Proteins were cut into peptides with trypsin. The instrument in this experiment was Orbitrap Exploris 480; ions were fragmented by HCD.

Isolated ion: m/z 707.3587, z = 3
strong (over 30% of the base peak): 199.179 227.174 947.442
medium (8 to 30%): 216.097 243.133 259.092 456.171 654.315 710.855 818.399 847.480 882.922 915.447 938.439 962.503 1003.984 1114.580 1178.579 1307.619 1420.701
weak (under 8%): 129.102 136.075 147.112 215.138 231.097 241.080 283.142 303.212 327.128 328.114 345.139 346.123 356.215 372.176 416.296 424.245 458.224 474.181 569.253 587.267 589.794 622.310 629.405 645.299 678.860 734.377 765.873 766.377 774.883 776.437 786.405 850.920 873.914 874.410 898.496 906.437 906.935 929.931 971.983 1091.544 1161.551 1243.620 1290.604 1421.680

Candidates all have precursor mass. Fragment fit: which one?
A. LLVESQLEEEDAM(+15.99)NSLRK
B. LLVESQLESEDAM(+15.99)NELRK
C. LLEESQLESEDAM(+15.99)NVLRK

LLEESQLESEDAM(+15.99)NVLRK (C).

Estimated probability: 0.99
Marked peaks: 147.112: y1, 303.212: y2, 416.296: y3, 629.405: y5, 776.437: y6, 847.480: y7, 424.245: y7++, 962.503: y8, 1091.544: y9, 1178.579: y10, 589.794: y10++, 1307.619: y11, 654.315: y11++, 1420.701: y12, 710.855: y12++, 774.883: y13++, 818.399: y14++, 882.922: y15++, 947.442: y16++, 1003.984: y17++, 227.174: b2, 356.215: b3, 129.102: y1-H2O, 1114.580: y10-CH4SO, 1161.551: y10-NH3, 1243.620: y11-CH4SO, 1290.604: y11-NH3, 622.310: y11-CH4SO++, 678.860: y12-CH4SO++, 765.873: y13-H2O++, 766.377: y13-NH3++, 786.405: y14-CH4SO++, 850.920: y15-CH4SO++, 873.914: y15-H2O++, 874.410: y15-NH3++, 915.447: y16-CH4SO++, 938.439: y16-H2O++, 971.983: y17-CH4SO++, 199.179: a2, 215.138: internal-LE-CO, 216.097: internal-SQ, 231.097: internal-EE-CO, 241.080: internal-EE-H2O, 243.133: internal-LE, 259.092: internal-EE, 327.128: internal-ESQ-H2O, 328.114: internal-EES-H2O, 345.139: internal-ESQ, 346.123: internal-EES, 372.176: internal-LEE, 458.224: internal-ESQL, 474.181: internal-EESQ